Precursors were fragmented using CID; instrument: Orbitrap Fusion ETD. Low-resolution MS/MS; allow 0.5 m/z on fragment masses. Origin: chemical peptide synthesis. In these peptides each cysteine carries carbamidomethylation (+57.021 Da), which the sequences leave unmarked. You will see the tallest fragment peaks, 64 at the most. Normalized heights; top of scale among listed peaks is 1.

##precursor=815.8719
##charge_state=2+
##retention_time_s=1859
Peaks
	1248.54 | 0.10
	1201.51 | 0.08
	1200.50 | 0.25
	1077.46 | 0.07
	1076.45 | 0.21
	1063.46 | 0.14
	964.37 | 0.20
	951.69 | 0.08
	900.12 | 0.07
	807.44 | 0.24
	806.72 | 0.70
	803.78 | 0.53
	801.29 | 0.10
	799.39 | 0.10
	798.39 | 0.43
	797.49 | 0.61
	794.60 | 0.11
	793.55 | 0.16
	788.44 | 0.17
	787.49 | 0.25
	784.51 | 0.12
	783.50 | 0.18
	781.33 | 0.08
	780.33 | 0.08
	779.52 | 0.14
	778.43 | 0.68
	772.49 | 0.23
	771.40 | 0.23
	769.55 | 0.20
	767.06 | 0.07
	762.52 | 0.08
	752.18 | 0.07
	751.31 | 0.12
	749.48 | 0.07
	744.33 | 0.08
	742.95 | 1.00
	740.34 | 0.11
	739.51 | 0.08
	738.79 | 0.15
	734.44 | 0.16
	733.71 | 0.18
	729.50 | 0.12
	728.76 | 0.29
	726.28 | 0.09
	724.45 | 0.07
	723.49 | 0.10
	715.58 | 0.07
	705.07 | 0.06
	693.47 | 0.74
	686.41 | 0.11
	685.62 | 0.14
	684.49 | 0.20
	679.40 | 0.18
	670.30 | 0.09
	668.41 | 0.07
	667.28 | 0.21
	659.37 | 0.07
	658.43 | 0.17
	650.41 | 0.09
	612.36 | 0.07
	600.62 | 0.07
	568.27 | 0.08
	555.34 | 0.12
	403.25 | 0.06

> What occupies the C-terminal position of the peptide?
G, that is, glycine.

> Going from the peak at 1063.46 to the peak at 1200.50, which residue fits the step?
For a gap of 137.04, the match is histidine (H), with residue mass 137.06.

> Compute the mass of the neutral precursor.
First m/z − 1.00728, then × 2: 1629.729 Da.

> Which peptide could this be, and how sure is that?
YPAVHVYMDGDHVAG (99%)

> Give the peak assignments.
m/z 742.95: b13^2
m/z 693.47: b12^2
m/z 806.72: p-H2O^2
m/z 778.43: b14^2
m/z 1200.50: y11
m/z 1076.45: b9
m/z 667.28: b6
m/z 964.37: y9
m/z 734.44: y14^2
m/z 1063.46: y10
m/z 555.34: y6
m/z 1248.54: b11
m/z 801.29: y8
m/z 670.30: y7
m/z 568.27: b5
m/z 1201.51: y11+i
m/z 668.41: b6+i
m/z 1077.46: b9+i
m/z 403.25: a4

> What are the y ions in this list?
y6, y7, y8, y9, y10, y11 and y14.

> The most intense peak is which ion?
That peak, m/z 742.95, is b13^2: the first 13 residues (YPAVHVYMDGDHV), charge 2+.